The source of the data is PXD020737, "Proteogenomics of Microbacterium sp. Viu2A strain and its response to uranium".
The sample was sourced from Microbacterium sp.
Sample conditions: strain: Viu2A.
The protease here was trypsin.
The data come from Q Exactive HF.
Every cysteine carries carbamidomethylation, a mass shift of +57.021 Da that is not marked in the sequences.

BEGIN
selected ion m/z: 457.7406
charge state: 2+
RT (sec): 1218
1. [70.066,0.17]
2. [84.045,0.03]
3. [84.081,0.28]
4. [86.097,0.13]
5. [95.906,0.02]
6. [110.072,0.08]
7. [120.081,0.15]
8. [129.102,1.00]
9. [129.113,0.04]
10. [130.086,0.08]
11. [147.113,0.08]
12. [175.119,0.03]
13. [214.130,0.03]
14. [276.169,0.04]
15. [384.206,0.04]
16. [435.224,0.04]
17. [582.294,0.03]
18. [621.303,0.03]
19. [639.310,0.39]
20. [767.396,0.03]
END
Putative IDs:
1. FKGFGGSSK (99%)
Chemical formula: C42H63N11O12
Mass error: +1.0 ppm
Intensity explained: 80%
Cleavages seen: 5 of 8
Neutral mass: 913.467 Da
Annotated peaks: 147.113 (y1), 435.224 (y5), 582.294 (y6), 639.310 (y7), 767.396 (y8), 384.206 (y8^2+), 276.169 (b2), 129.102 (y1-H2O), 130.086 (y1-NH3), 621.303 (y7-H2O), 84.081 (immonium K-NH3), 120.081 (immonium F)